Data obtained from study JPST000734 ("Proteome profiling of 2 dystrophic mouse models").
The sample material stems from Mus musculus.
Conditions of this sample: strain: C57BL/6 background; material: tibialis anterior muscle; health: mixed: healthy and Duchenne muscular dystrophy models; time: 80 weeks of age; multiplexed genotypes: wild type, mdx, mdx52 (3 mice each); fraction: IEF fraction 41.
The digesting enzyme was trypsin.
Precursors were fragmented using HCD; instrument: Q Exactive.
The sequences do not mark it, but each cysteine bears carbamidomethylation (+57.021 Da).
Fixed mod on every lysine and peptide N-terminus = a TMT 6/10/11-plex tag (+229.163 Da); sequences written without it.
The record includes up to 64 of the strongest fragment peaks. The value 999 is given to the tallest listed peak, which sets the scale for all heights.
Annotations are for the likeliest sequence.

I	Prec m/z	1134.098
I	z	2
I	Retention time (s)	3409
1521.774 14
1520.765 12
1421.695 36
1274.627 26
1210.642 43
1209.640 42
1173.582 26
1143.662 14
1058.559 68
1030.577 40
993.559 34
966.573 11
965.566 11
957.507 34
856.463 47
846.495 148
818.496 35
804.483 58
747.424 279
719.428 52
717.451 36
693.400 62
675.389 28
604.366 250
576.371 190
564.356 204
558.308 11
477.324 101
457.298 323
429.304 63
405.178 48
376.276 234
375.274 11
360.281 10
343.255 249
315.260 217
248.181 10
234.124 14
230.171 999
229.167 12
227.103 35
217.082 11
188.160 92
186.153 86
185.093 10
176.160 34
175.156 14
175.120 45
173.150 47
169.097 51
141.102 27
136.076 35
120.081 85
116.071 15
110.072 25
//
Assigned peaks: 376.276 y1 +K | 477.324 y2 +T | 564.356 y3 +S | 693.400 y4 +E | 856.463 y5 +Y | 957.507 y6 +T | 1058.559 y7 +T | 1173.582 y8 +D | 1274.627 y9 +T | 1421.695 y10 +F | 1520.765 y11 +V | 343.255 b1 +I | 457.298 b2 +N | 604.366 b3 +F | 747.424 b4 +E(+14.02) | 846.495 b5 +V | 993.559 b6 +F | 1209.640 b8 +TD | 675.389 y4-H2O | 315.260 a1 | 429.304 a2 | 576.371 a3 | 719.428 a4 | 818.496 a5 | 965.566 a6 | 217.082 internal TD | 405.178 internal NFE(+14.02) | 120.081 imm. F | 136.076 imm. Y | 230.171 whole tag | 966.573 a6 isotope | 1210.642 b8 isotope | 1521.774 y11 isotope
Sequence: INFE(+14.02)VFTDTTYESTK
Probability correct: 90%
Modifications: methylation on E4
Molecular formula: C98[13C]8H161N19[15N]2O33
Share of listed intensity explained: 85%
Cleavages seen: 14 of 14
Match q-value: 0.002
Residues whose order the peaks leave open: none